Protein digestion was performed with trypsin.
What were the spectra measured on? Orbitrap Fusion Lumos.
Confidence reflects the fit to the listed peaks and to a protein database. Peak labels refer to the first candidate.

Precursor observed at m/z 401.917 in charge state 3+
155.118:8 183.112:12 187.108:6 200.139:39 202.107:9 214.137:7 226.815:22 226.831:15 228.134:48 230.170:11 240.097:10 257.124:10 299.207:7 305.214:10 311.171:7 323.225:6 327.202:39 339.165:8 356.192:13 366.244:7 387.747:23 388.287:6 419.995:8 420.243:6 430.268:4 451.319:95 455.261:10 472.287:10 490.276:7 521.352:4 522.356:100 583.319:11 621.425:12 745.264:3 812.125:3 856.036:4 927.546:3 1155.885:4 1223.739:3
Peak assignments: 200.139 a2, 228.134 b2, 257.124 internal-QQ, 299.207 a3, 305.214 whole tag, 327.202 b3, 356.192 internal-VQQ, 451.319 y1, 455.261 b4, 522.356 y2, 583.319 b5, 621.425 y3
Candidate: NLVQQVAK(tmtpro), probability 99%
Mods: a TMTpro tag on K8
Backbone bonds with an ion: 6 of 7
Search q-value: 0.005
Observed mass: 1202.729 Da
Residues the ladder does not order: N1-L2